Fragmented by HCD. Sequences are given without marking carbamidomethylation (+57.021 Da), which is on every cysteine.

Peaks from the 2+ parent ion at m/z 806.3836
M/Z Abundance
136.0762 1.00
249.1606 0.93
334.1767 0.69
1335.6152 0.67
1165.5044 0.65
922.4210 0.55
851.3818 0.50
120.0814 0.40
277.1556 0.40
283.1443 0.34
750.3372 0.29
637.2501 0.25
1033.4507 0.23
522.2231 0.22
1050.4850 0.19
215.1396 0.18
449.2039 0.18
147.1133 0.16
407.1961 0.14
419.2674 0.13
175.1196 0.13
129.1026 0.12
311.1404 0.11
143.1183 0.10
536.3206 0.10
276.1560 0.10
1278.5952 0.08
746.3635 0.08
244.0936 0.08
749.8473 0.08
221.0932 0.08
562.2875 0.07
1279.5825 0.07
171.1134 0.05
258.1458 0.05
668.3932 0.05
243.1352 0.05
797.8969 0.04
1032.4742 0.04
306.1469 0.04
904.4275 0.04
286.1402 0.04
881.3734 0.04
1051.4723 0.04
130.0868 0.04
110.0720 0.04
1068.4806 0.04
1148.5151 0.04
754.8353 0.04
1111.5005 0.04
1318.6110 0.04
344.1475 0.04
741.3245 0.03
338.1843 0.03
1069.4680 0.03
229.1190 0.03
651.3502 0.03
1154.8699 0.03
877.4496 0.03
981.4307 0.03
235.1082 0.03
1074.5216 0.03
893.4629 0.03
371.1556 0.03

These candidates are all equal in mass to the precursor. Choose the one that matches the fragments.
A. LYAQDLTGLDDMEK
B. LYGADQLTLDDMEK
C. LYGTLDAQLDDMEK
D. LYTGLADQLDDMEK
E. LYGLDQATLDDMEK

E, namely LYGLDQATLDDMEK. Matched b and y ions: 9 for A, 12 for B, 11 for C, 9 for D and 16 for E.

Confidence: 0.99
Annotated peaks:
- 136.0762: imm(Y)
- 249.1606: a2
- 334.1767: b3
- 1335.6152: y12
- 1165.5044: y10
- 922.4210: y8
- 851.3818: y7
- 277.1556: b2
- 750.3372: y6
- 637.2501: y5
- 1033.4507: y9-NH3
- 522.2231: y4
- 1050.4850: y9
- 215.1396: internal TL
- 449.2039: internal YGLD
- 147.1133: y1
- 407.1961: y3
- 129.1026: y1-H2O
- 143.1183: internal GL-CO
- 276.1560: y2
- 1278.5952: y11
- 244.0936: internal DQ
- 749.8473: y13++
- 221.0932: internal YG
- 562.2875: b5
- 171.1134: internal GL
- 258.1458: y2-H2O
- 1032.4742: y9-H2O
- 286.1402: internal GLD
- 130.0868: y1-NH3
- 1318.6110: b12-H2O
- 344.1475: internal LDD
- 741.3245: y13-NH3++
- 229.1190: internal LD